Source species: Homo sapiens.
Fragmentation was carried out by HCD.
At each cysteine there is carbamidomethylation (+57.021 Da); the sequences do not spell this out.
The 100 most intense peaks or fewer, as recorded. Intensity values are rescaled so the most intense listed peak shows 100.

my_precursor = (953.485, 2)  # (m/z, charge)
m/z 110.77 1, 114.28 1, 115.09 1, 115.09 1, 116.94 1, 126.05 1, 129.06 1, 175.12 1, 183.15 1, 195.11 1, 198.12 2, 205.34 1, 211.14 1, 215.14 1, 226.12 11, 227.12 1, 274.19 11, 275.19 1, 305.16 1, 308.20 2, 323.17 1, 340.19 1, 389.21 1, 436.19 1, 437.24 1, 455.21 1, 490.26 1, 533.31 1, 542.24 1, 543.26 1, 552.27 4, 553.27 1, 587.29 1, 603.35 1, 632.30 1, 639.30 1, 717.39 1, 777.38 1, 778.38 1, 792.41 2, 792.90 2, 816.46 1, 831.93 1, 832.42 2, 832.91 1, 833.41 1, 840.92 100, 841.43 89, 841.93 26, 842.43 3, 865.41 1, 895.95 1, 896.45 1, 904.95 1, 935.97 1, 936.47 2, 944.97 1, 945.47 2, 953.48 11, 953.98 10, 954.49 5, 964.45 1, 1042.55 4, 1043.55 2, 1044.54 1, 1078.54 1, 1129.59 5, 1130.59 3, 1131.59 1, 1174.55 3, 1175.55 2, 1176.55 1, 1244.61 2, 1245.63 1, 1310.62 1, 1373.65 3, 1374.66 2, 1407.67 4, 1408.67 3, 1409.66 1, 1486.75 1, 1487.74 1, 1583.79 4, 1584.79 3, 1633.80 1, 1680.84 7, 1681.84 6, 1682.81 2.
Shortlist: {"PQPPIEDSPEVNITDVR": "99%"}
Elemental formula: C82H132N22O30 | Monoisotopic mass: 1904.9480 Da | Explained intensity: 92% | Cleavages seen: 15 of 16 | Species: Homo sapiens | Residues whose order the peaks leave open: P9-E10
Explained peaks:
  175.12 y1
  183.15 int(PI-CO)
  195.11 int(PP)
  198.12 a2
  211.14 int(PI)
  215.14 int(IT)
  226.12 b2
  227.12 b2 isotope
  274.19 y2
  275.19 y2 isotope
  305.16 b3-H2O
  308.20 int(PPI)
  323.17 b3
  340.19 int(PIE)
  389.21 y3
  437.24 int(PPIE)
  455.21 int(PIED)
  490.26 y4
  533.31 b5
  542.24 int(PIEDS)
  552.27 int(PPIED)
  553.27 int(PPIED) isotope
  603.35 y5
  639.30 int(PPIEDS)
  717.39 y6
  777.38 b7
  778.38 b7 isotope
  816.46 y7
  831.93 y15-H2O++
  832.42 y15-H2O++ isotope
  840.92 y15++
  841.43 y15++ isotope
  841.93 y15++ 2nd isotope
  842.43 y15++ 3rd isotope
  895.95 y16-H2O++
  896.45 y16-H2O++ isotope
  904.95 y16++
  944.97 precursor-NH3++
  945.47 precursor-NH3++ isotope
  953.48 precursor++
  953.98 precursor++ isotope
  954.49 precursor++ 2nd isotope
  1042.55 y9
  1043.55 y9 isotope
  1129.59 y10
  1130.59 y10 isotope
  1131.59 y10 2nd isotope
  1244.61 y11
  1245.63 y11 isotope
  1373.65 y12
  1374.66 y12 isotope
  1486.75 y13
  1487.74 y13 isotope
  1583.79 y14
  1584.79 y14 isotope
  1680.84 y15
  1681.84 y15 isotope